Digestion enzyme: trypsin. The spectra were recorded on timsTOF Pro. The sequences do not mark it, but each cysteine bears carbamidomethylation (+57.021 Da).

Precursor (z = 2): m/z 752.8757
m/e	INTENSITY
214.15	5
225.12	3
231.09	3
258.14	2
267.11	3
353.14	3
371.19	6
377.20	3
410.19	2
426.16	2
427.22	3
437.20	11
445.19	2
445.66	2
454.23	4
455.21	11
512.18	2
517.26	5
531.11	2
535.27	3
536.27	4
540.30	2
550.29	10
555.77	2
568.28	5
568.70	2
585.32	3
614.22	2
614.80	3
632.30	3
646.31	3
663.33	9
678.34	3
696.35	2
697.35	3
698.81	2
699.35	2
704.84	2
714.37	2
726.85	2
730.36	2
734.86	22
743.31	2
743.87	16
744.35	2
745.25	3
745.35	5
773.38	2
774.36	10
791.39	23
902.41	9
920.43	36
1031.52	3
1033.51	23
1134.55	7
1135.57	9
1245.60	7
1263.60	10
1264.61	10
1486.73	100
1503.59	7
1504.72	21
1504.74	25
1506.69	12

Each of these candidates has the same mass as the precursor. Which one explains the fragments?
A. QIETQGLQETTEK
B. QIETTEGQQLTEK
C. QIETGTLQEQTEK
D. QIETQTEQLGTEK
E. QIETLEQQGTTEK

E, i.e. QIETLEQQGTTEK.

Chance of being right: 99%
Annotated peaks: y8 920.43 | prec 1504.74 | y9 1033.51 | y7 791.39 | prec-H2O++ 743.87 | b4-NH3 455.21 | y11 isotope 1264.61 | y11 1263.60 | y7-NH3 774.36 | y6 663.33 | y8-H2O 902.41 | y10 1134.55 | y11-H2O 1245.60 | b3 371.19 | a2 214.15 | y9++ 517.26 | b4-H2O 454.23 | y11++ 632.30 | b5 585.32 | y5 535.27 | y3 377.20 | b2-NH3 225.12 | b6 714.37 | b6-H2O 696.35 | y2-H2O 258.14